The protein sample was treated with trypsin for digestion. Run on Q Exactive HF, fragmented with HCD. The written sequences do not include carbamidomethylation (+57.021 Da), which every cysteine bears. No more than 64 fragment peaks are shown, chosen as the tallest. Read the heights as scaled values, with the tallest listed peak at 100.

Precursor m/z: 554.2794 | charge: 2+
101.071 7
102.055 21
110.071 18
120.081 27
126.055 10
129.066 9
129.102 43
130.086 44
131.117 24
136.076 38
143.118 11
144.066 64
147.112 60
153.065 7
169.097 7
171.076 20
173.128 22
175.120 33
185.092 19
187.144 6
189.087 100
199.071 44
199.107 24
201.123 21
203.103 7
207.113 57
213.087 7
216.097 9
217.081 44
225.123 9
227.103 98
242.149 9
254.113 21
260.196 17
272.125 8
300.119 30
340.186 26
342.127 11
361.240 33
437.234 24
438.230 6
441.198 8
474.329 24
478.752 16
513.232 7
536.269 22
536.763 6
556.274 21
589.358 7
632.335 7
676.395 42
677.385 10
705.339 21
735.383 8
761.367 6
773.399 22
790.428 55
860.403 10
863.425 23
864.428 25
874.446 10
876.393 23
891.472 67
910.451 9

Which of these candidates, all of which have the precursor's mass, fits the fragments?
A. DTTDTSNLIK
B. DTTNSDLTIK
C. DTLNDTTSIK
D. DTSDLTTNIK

Which one? B, DTTNSDLTIK. Number of matched b and y ions: 5 for A, 9 for B, 4 for C and 4 for D.

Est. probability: 0.99
Ion assignments: {"129.10": "y1-H2O", "130.09": "y1-NH3", "147.11": "y1", "185.09": "int TT-H2O", "189.09": "a2", "199.07": "b2-H2O", "203.10": "int TT", "216.10": "int TN", "217.08": "b2", "260.20": "y2", "300.12": "b3-H2O", "361.24": "y3", "437.23": "y8-H2O++", "474.33": "y4", "589.36": "y5", "676.40": "y6", "773.40": "y7-NH3", "790.43": "y7", "874.45": "y8-NH3", "891.47": "y8"}